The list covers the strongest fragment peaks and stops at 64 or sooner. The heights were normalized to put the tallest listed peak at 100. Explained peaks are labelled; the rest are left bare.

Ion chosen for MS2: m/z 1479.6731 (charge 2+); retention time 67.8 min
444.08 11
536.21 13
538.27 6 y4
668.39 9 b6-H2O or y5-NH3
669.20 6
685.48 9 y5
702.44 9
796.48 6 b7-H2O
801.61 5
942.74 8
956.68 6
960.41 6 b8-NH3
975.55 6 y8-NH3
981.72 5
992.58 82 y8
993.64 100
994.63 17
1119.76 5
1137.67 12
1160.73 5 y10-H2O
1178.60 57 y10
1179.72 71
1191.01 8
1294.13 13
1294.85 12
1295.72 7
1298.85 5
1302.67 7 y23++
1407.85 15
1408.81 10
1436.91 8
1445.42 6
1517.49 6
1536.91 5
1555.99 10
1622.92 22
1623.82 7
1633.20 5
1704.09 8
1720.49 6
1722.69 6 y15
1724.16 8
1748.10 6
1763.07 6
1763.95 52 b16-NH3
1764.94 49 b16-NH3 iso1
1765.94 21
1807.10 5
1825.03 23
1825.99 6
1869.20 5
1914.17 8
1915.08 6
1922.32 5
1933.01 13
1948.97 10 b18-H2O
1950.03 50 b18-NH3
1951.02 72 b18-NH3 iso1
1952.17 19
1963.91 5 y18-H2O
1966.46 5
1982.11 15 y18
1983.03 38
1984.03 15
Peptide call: QPESEDKYGTTTSQLDADGSYFLYSR
Assignment confidence: 90%
Mods: none
Chemical formula: C128H188N32O49
Theoretical neutral mass: 2957.3203 Da
Precursor mass error: +3.8 ppm
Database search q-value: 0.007
Observed mass: 2957.332 Da

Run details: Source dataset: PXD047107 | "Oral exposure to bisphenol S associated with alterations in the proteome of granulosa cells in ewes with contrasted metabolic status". Source organism: Ovis aries. The study examines how chronic oral bisphenol S exposure (0 or 50 µg/kg/day) affects the granulosa cell proteome of ewes on restricted or well-fed diets, in a 2x2 design with 4 pooled biological replicates per group. Sample conditions: strain: Ile-de-France; material: granulosa cells from preovulatory follicles; fraction: gel band 2. Enzyme used for proteolysis: trypsin. These spectra were measured on LTQ Orbitrap Velos. Fragments were measured at unit resolution, so match them within 0.5 m/z.